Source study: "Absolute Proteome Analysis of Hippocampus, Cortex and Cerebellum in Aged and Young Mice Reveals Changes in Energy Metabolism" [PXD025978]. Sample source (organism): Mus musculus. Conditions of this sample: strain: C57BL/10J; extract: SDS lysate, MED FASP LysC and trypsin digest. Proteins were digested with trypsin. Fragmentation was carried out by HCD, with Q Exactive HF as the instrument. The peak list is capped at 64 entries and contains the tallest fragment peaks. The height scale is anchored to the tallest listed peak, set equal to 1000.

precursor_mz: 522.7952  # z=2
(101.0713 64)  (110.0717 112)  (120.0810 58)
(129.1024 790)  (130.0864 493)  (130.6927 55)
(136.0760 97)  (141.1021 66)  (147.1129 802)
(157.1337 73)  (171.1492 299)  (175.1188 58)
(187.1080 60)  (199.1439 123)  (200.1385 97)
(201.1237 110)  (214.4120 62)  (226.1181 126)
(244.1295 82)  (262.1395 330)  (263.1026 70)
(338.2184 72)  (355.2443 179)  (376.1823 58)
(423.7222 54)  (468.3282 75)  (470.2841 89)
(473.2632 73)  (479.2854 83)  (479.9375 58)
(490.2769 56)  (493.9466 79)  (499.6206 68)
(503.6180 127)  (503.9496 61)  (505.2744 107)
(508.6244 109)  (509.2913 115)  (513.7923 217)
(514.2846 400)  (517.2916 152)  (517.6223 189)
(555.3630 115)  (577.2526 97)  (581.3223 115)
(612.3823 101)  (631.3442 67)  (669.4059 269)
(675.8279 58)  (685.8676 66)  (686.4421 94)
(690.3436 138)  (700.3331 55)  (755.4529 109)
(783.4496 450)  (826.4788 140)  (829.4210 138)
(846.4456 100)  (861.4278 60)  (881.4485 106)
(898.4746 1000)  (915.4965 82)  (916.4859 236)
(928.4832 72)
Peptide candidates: {"VVRISGGNDK": "secure, 99%"}
Modified residues: none | Chemical formula: C43H77N15O15 | Theoretical neutral mass: 1043.5724 Da | Error: +3.3 ppm | Matched intensity: 68% | Bonds covered: 9 of 9 | Species: Mus musculus | Neutral mass: 1043.576 Da
Interpreted peaks: y1-H2O at 129.1024; y1-NH3 at 130.0864; y1 at 147.1129; a2 at 171.1492; b2 at 199.1439; internal IS at 201.1237; y2-H2O at 244.1295; y2 at 262.1395; b3-NH3 at 338.2184; b3 at 355.2443; y3 at 376.1823; y8++ at 423.7222; b4 at 468.3282; y9++ at 473.2632; prec-H2O++ at 513.7923; prec-NH3++ at 514.2846; b5 at 555.3630; y6 at 577.2526; b6 at 612.3823; b7 at 669.4059; y7 at 690.3436; a8 at 755.4529; b8 at 783.4496; y8-NH3 at 829.4210; y8 at 846.4456; b9-NH3 at 881.4485; b9 at 898.4746; y9-NH3 at 928.4832